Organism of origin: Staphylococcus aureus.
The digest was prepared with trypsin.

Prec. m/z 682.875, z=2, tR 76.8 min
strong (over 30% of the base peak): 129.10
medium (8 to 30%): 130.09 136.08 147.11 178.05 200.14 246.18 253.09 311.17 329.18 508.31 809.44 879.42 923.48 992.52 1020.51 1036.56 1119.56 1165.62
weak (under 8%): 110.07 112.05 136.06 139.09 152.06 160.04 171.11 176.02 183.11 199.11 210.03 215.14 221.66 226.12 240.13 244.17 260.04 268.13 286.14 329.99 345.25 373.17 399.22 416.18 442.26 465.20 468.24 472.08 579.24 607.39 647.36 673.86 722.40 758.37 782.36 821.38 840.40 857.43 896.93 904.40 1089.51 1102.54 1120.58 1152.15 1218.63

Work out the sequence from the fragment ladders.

With a charge of 2+, the precursor at m/z 682.875 amounts to 1363.735 Da as a neutral molecule.

Reading the y ions from the C-terminus, with water plus a proton (19.018) as the start:
y1 147.11: +128.09 = K
y2 246.18: +99.07 = V
y3 345.25: +99.07 = V
y4 508.31: +163.06 = Y
y5 607.39: +99.08 = V
y6 722.40: +115.01 = D
y7 809.44: +87.04 = S
y8 923.48: +114.04 = N
y9 1036.56: +113.08 = L/I
y10 1165.62: +129.06 = E
Step from the final y ion to the whole peptide (MH+): 199.12 = a gap that fits A + K (order open)

b ladder from the N-terminus, baseline proton = 1.007:
b2 200.14: +199.13 = a gap that fits A + K (order open)
b3 329.18: +129.04 = E
b4 442.26: +113.08 = L/I
b 758.37: +316.11 = a stretch that the mass alone does not identify
b 857.43: +99.06 = V
b 1020.51: +163.08 = Y
b 1218.63: +198.12 = a gap that fits P + T, or V + V (order open)
Last b -> MH+ - H2O (whole peptide): 128.10 = K

These singly charged ions give only part of the sequence: (199.13 Da)ELNSDVYVVK. L stands for leucine or isoleucine, which have the same mass.

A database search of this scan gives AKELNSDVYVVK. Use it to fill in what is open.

AK accounts for the 199.13 gap (calc. 199.132).
Peptide mass: 1363.735 Da (calculated).

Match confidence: very strong, 99%
Fragment annotation: y1 147.11, y2 246.18, y3 345.25, y4 508.31, y5 607.39, y6 722.40, y7 809.44, y8 923.48, y9 1036.56, y10 1165.62, y11^2+ 647.36, b2 200.14, b3 329.18, b4 442.26, b7 758.37, b8 857.43, b9 1020.51, b10 1119.56, b11 1218.63, y1-H2O 129.10, y1-NH3 130.09, b2-NH3 183.11, b3-H2O 311.17, b8-NH3 840.40, b10-NH3 1102.54, parent-H2O^2+ 673.86, internal NSDV 416.18, internal SDVY 465.20, Y immonium 136.08